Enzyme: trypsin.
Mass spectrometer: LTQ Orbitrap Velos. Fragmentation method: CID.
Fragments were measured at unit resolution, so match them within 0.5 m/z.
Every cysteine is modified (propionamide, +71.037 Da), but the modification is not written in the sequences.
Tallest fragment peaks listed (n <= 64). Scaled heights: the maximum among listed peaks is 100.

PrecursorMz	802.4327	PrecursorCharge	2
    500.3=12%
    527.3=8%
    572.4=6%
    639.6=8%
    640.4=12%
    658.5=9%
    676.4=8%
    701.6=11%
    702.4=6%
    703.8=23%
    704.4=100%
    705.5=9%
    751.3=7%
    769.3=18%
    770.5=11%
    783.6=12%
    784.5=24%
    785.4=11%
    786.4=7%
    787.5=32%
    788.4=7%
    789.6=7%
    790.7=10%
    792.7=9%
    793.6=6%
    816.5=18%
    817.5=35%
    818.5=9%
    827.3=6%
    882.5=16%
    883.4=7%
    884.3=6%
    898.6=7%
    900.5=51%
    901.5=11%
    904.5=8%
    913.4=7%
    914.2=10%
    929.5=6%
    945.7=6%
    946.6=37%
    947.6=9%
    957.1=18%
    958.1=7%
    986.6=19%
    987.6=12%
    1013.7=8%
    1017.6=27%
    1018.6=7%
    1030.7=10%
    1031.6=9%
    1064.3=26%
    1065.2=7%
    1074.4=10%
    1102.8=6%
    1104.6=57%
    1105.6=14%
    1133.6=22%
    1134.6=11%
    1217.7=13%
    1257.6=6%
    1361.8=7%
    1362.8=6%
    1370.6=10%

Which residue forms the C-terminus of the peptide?
Lysine, i.e. K.

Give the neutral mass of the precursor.
1602.851 Da, the result of (m/z minus 1.00728) times 2.

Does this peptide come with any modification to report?
Yes. To be listed: oxidation on M12.

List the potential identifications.
SGLEISAEIPLM[Oxidation]ISK [0.99]

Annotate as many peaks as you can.
704.4 y6, 1104.6 y10, 900.5 b9, 946.6 y8, 817.5 y7, 787.5 b8, 1017.6 y9, 769.3 b8-H2O, 882.5 b9-H2O, 1105.6 y10+i, 1217.7 y11, 640.4 b7-H2O, 500.3 b5, 770.5 b8-H2O+i, 901.5 b9+i, 1370.6 b13, 705.5 y6+i, 947.6 y8+i, 818.5 y7+i, 658.5 b7, 788.4 b8+i, 883.4 b9-H2O+i, 1018.6 y9+i, 1257.6 b12, 929.5 y8-NH3